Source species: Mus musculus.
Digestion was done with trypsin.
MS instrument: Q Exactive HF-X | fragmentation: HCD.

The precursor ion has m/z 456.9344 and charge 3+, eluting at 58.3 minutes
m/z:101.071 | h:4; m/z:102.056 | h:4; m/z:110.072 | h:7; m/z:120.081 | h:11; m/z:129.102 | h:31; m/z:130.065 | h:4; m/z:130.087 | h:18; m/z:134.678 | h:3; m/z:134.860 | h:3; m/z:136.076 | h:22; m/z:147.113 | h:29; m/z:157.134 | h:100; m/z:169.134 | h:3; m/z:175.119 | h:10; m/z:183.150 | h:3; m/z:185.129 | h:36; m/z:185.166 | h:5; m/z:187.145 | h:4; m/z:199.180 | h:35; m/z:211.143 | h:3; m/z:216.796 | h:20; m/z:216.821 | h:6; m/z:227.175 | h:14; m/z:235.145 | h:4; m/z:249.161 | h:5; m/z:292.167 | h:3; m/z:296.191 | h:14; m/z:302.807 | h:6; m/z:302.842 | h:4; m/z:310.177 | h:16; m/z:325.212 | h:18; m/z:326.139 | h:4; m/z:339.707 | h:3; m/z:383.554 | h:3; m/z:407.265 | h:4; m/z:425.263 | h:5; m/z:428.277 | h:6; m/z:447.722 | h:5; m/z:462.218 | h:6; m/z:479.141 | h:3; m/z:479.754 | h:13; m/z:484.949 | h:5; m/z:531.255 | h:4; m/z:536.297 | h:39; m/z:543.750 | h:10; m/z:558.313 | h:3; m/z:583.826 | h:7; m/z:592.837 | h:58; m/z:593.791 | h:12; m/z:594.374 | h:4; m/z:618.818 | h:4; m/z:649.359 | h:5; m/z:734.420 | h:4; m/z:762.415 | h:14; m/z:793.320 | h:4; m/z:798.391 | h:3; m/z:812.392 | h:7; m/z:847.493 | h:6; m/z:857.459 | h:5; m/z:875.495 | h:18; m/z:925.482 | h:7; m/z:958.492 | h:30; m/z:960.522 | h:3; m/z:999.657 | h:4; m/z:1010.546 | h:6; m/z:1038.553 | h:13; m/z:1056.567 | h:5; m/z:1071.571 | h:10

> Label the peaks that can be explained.
m/z 147.113: y1 +K
m/z 310.177: y2 +Y
m/z 857.459: y6
m/z 958.492: y7 +T
m/z 479.754: y7++
m/z 1071.571: y8 +L
m/z 536.297: y8++
m/z 592.837: y9++ +L
m/z 185.129: b2 +AL
m/z 129.102: y1-H2O
m/z 130.087: y1-NH3
m/z 292.167: y2-H2O
m/z 583.826: y9-H2O++
m/z 157.134: a2
m/z 199.180: LL-CO internal
m/z 227.175: LL internal
m/z 136.076: Y immonium

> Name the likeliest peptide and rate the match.
ALLLTDRYLYK
Match confidence: confident, 99%

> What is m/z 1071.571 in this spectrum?
m/z 1071.571 is identified as y8, representing the last 8 residues (LTDRYLYK), charge 1+.

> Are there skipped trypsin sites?
1, on the C-terminal side of R7.